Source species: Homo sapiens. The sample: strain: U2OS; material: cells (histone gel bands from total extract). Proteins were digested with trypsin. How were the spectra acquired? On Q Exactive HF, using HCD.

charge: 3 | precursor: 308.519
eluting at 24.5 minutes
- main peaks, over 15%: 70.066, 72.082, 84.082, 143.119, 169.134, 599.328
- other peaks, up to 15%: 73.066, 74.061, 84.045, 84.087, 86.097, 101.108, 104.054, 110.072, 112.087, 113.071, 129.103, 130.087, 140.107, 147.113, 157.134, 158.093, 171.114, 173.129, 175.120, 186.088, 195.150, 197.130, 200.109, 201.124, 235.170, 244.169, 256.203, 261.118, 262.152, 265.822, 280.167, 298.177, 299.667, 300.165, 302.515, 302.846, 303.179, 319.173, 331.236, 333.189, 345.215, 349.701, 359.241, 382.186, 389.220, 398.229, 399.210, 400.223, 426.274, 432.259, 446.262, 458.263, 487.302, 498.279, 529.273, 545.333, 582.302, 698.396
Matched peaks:
175.120	y1 +R
262.152	y2 +S
399.210	y3 +H
200.109	y3 2+
498.279	y4 +V
599.328	y5 +T
300.165	y5 2+
698.396	y6 +V
349.701	y6 2+
398.229	y7 2+ +P
265.822	y7 3+
426.274	b4
158.093	y1-NH3
382.186	y3-NH3
582.302	y5-NH3
389.220	y7-H2O 2+
101.108	a1
302.515	precursor-H2O 3+
302.846	precursor-NH3 3+
280.167	int(PVT-H2O)
298.177	int(PVT)
70.066	imm. P
72.082	imm. V
74.061	imm. T
84.082	imm. K-NH3
110.072	imm. H
112.087	imm. R-NH3
303.179	precursor-NH3 3+ M+1
What it could be:
1. KPVTVHSR, probability 0.99
Monoisotopic mass: 922.5348 Da
Intensity explained: 64%
Bond coverage: 7 of 7
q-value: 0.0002
Species: Homo sapiens
Stretches of unproven order: none